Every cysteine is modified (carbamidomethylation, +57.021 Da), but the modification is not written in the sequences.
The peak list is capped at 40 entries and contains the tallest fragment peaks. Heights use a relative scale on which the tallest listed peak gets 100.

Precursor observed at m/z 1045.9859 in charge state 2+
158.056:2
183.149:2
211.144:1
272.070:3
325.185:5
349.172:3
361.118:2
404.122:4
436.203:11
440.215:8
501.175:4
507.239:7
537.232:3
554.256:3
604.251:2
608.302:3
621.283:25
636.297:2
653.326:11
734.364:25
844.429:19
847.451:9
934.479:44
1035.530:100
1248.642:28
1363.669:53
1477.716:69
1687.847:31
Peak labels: y3+ +SDK = 349.172, y4+ +S = 436.203, y5+ +A = 507.239, y6+ +N = 621.283, y7+ +L = 734.364, y8+ +L = 847.451, y9+ +S = 934.479, y10+ +T = 1035.530, y12+ +NV = 1248.642, y13+ +D = 1363.669, y14+ +N = 1477.716, y16+ +PL = 1687.847, y16++ = 844.429, b1+ +[+43.0058]-N = 158.056, b3+ +MD = 404.122, b4+ +P = 501.175, y6-NH3+ = 604.251, b2-NH3+ = 272.070, int(PL-CO) = 183.149, int(PL) = 211.144, int(PLN) = 325.185, int(DPLN) = 440.215, int(PLNDN) = 554.256, int(PLNDNV) = 653.326
Peptide: [+43.0058]-NMDPLNDNVTSLLNASSDK - moderate, 80%
Observed mass: 2089.957 Da

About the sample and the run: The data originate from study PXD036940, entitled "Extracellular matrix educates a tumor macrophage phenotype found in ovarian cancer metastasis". Source species: Homo sapiens. The proteins were cleaved with trypsin. Instrument: Q Exactive.